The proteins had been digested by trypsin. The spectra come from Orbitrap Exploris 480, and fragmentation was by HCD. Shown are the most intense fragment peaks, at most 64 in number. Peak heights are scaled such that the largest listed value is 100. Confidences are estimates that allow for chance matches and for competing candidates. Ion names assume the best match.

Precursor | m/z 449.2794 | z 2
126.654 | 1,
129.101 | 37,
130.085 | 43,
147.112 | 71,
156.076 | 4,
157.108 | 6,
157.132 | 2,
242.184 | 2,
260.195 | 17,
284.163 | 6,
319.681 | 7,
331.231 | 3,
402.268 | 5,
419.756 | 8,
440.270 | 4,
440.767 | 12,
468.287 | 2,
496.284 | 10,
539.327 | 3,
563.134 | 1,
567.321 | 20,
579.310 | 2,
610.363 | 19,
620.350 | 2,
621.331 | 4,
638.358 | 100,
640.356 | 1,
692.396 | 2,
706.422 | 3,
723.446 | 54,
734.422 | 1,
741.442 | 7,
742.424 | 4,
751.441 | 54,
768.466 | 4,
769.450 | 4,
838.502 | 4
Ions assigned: 638.358 b6; 147.112 y1; 751.441 b7; 723.446 a7; 130.085 y1-NH3; 129.101 y1-H2O; 567.321 b5; 610.363 a6; 260.195 y2; 440.767 p-NH3^2; 496.284 b4; 741.442 y7; 319.681 b6^2; 284.163 b5^2; 402.268 y4; 440.270 p-H2O^2; 621.331 b6-NH3; 539.327 a5; 331.231 y3; 242.184 y2-H2O; 620.350 b6-H2O; 468.287 a4
ID: RPLEAAIK
Estimated confidence: 0.98
Modifications: none; Formula: C40H72N12O11; Bond coverage: 5 of 7; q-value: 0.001; Order not fixed by the main ion series: P2-E4